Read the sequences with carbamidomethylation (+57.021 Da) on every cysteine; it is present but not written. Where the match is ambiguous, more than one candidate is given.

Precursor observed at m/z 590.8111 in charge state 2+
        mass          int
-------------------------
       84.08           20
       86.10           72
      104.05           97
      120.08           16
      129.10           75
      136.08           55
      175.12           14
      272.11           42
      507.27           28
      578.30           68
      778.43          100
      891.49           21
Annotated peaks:
| m/z | ion |
|---|---|
| 175.12 | y1 +R |
| 507.27 | y4 +FAN |
| 578.30 | y5 +A |
| 778.43 | y7 +SI |
| 891.49 | y8 +L |
| 272.11 | b3-H2O |
| 86.10 | imm(L/I) |
| 104.05 | imm(M) |
| 120.08 | imm(F) |
Likeliest peptide: GTMLSIAFANR [confident]
Mods: none; Chemical formula: C51H85N15O15S; Precursor mass error: +0.5 ppm; Cleavages seen: 5 of 10; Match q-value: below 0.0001; Protein: Fe-S cluster assembly protein SufB (sufB, A0AAX1K1K6); Protein positions: 317-327; Protein's organism: Streptococcus mutans; Measured neutral mass: 1179.608 Da; Order not fixed by the main ion series: G1-M3, S5-I6, F8-N10

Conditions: The sample material stems from Streptococcus mutans serotype C. The sample: material: cytoplasmic membrane; medium: Terleckyj defined medium; genotype: sfp deletion. Proteolytic enzyme: trypsin. The spectra were recorded on Q Exactive HF.